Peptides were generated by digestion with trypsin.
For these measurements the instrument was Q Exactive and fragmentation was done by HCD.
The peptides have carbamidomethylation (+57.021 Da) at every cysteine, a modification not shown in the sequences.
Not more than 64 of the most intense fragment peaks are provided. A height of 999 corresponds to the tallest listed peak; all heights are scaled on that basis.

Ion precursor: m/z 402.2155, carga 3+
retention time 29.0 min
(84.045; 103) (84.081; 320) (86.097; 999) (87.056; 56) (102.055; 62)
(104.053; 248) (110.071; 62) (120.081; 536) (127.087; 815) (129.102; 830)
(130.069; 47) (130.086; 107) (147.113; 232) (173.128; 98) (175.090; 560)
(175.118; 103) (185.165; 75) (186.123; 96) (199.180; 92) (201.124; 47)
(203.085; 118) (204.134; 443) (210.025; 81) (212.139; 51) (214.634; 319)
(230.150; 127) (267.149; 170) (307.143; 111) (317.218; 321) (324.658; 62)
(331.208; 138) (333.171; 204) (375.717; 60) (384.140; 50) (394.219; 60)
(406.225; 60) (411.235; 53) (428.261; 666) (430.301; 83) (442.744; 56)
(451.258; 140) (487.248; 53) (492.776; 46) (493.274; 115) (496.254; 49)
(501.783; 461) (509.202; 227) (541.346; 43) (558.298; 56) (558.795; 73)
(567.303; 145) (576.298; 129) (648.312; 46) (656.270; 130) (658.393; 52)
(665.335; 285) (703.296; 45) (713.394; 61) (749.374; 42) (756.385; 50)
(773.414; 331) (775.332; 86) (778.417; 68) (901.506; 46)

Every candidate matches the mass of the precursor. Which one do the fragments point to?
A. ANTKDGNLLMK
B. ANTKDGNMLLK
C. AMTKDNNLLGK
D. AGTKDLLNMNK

AMTKDNNLLGK, labeled C. Matching b and y ions: 2 for A, 2 for B, 12 for C and 2 for D.

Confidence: very strong
Identified fragments: imm(K-NH3) = 84.081, imm(L/I) = 86.097, imm(N) = 87.056, imm(M) = 104.053, y1-H2O = 129.102, y1-NH3 = 130.086, y1 = 147.113, a2 = 175.090, b2 = 203.085, y2 = 204.134, internal-TK-H2O = 212.139, internal-TK = 230.150, y3 = 317.218, y4 = 430.301, y8-NH3^2+ = 442.744, y8^2+ = 451.258, y9-H2O^2+ = 492.776, y9-NH3^2+ = 493.274, y9^2+ = 501.783, y10-H2O^2+ = 558.298, y10-NH3^2+ = 558.795, y10^2+ = 567.303, y6 = 658.393, y7-NH3 = 756.385, y7 = 773.414, b7 = 775.332, y8 = 901.506
Another precursor seems to contribute: KGHAVGDIPGVR (3+), giving y1 = 175.118, b2 = 186.123, y3 = 331.208, b4 = 394.219, y4 = 428.261, y5 = 541.346, b7 = 665.335, y7 = 713.394, b8 = 778.417